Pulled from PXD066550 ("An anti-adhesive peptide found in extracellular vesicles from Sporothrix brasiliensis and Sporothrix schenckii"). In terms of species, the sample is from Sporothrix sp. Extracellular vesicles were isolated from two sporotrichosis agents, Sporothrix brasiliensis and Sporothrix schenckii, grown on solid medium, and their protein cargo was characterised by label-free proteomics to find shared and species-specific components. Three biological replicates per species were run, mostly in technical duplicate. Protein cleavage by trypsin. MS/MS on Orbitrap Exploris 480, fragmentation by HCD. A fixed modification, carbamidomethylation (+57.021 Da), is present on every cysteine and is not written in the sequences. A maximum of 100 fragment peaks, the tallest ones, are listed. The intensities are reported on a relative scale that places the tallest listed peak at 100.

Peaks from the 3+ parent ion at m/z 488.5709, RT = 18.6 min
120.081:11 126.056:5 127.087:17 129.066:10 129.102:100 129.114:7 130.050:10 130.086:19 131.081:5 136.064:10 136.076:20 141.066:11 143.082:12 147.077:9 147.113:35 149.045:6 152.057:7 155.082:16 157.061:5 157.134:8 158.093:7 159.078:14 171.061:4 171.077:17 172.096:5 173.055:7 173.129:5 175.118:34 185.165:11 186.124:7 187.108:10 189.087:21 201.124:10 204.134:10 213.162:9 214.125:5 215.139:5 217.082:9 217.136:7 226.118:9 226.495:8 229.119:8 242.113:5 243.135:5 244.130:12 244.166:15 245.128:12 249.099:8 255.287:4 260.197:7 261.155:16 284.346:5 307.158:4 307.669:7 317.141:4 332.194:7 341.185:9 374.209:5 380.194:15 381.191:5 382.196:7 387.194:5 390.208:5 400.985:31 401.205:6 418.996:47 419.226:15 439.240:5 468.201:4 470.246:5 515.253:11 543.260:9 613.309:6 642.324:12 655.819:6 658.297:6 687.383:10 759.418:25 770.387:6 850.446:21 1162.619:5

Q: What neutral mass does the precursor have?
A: Evaluating 3 × (m/z − 1.00728) gives 1462.691 Da.

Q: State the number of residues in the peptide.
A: Its length is 13 residues.

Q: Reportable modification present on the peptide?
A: Yes. To report: oxidation on M8.

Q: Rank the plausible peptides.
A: LEHYVQQM[Oxidation]SAGGK - 99%

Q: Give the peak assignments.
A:
  147.11 y(1)
  204.13 y(2)
  261.16 y(3)
  131.08 y(3)^2
  332.19 y(4)
  419.23 y(5)
  243.14 b(2)
  380.19 b(3)
  543.26 b(4)
  642.32 b(5)
  770.39 b(6)
  129.10 y(1)-18
  130.09 y(1)-17
  186.12 y(2)-18
  187.11 y(2)-17
  244.13 y(3)-17
  215.14 a(2)
  136.08 imm(Y)

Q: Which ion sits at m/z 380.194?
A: The identity of the m/z 380.194 peak is b(3): the first 3 residues (LEH), charge 1+.